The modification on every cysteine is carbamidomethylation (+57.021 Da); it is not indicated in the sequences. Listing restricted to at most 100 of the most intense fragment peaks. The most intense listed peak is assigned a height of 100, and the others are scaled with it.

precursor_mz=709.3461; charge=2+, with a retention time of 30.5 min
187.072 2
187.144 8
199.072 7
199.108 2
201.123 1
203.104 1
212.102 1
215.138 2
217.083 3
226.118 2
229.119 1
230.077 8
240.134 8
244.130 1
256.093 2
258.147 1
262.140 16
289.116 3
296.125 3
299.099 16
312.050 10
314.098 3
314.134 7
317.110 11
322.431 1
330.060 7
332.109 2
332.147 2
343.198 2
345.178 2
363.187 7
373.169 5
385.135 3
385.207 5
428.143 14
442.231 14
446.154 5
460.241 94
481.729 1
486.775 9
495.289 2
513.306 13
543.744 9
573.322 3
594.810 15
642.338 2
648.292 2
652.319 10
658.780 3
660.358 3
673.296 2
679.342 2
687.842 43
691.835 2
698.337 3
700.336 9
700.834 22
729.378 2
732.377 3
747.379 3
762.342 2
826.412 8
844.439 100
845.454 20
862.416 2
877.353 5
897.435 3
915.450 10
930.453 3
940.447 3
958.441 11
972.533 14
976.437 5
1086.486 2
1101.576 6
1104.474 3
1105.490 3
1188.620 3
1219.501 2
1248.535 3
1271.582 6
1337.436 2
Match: [Carbamyl]-ADSEKPSSIPTDK [near certain]
Molecular formula: C58H96N16O25; Calculated monoisotopic mass: 1416.6733 Da; Precursor error: +3.1 ppm; From protein: Procollagen-lysine,2-oxoglutarate 5-dioxygenase 2 (PLOD2, O00469); Taxon: Homo sapiens
Peak assignments: 199.072 (internal-SE-H2O), 199.108 (internal-PT), 201.123 (internal-SI), 217.083 (internal-SE), 230.077 (b2+), 240.134 (internal-EK-H2O), 244.130 (y2-H2O+), 258.147 (internal-EK), 262.140 (y2+), 289.116 (a3+), 296.125 (internal-PTD-H2O), 299.099 (b3-H2O+), 314.098 (internal-DSE-H2O), 314.134 (internal-PTD), 317.110 (b3+), 332.109 (internal-DSE), 345.178 (y3-H2O+), 363.187 (y3+), 385.207 (internal-PSSI), 428.143 (b4-H2O+), 442.231 (y4-H2O+), 446.154 (b4+), 460.241 (y4+), 486.775 (y9++), 573.322 (y5+), 594.810 (y11++), 642.338 (y6-H2O+), 652.319 (y12++), 660.358 (y6+), 700.336 (prec-H2O++), 700.834 (prec-NH3++), 729.378 (y7-H2O+), 747.379 (y7+), 844.439 (y8+), 930.453 (a9+), 940.447 (b9-H2O+), 958.441 (b9+), 972.533 (y9+), 1101.576 (y10+), 1188.620 (y11+), 1271.582 (b12+)

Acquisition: Species sampled: Homo sapiens. Sample conditions: run type: fraction series; material: cell lysate tryptic digest; method: 2D SCX-RP UHPLC-MS/MS, short gradients; fraction: SCX 5 mM salt step. Fragmentation mode: HCD.